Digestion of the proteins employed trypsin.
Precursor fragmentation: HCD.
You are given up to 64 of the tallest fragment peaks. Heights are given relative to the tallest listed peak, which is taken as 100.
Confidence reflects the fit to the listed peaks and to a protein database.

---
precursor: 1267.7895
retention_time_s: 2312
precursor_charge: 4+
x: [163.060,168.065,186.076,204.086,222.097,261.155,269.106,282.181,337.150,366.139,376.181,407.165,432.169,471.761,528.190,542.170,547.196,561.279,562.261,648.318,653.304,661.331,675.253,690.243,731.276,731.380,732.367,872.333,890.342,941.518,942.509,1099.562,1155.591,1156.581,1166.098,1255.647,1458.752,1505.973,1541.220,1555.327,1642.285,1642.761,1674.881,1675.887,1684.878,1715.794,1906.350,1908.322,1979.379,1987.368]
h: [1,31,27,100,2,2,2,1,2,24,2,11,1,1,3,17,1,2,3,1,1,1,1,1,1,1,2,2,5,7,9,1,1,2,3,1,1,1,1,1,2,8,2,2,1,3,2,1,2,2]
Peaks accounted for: -
Top hit: no peptide assigned
Neutral mass: 5067.129 Da